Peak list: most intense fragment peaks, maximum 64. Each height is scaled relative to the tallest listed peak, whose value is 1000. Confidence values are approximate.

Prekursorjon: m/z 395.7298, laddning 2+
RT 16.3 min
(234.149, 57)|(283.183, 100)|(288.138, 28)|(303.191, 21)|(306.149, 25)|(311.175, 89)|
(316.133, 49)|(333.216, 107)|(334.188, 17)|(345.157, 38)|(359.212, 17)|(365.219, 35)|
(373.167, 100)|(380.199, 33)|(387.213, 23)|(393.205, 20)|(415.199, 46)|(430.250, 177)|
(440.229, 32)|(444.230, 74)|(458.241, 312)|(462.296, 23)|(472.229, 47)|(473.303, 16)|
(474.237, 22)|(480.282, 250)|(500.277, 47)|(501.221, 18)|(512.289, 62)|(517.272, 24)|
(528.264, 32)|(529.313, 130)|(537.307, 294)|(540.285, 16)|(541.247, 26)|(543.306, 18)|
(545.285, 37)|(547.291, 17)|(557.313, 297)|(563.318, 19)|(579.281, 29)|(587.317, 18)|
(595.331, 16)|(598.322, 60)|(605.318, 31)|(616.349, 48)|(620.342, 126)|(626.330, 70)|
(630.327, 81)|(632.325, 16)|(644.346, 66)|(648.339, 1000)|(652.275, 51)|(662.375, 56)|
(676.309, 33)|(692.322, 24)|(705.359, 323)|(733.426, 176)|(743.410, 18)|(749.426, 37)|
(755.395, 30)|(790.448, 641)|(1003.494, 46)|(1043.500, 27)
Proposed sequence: GLT(-h2o)GFVSK
Probability correct: 0.90
Modified residues: dehydration on T3; Formula: C37H59N9O10; Monoisotopic mass: 789.4385 Da; Mass error: +8.3 ppm; Share of listed intensity explained: 48%; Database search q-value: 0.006; Precursor neutral mass: 789.445 Da; Stretches of unproven order: none
Assigned peaks: y(2) at 234.15; T(-h2o)GF internal at 288.14; b(4) at 311.18; y(3) at 333.22; precursor-NH3²⁺ at 387.21; a(5) at 430.25; b(5)-H2O at 440.23; b(5) at 458.24; y(4) at 480.28; y(5) at 537.31; b(6) at 557.31; a(7) at 616.35; y(6) at 620.34; b(7)-H2O at 626.33; b(7) at 644.35; y(7) at 733.43; precursor at 790.45

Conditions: The biological source of the sample is Phytophthora nicotianae. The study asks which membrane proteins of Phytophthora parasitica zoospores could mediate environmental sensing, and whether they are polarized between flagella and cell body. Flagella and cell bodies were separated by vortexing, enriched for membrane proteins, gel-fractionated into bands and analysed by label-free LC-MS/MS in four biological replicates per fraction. Recorded for this sample: material: zoospore flagella membrane fraction; time: zoospore stage; medium: V8 liquid medium, then 2% water agar for 7 days, zoospores released in water; extract: membrane-enriched (Mem-PER), SDS-PAGE gel band in-gel tryptic digest. The peptides result from digestion with trypsin. Spectra from timsTOF Pro.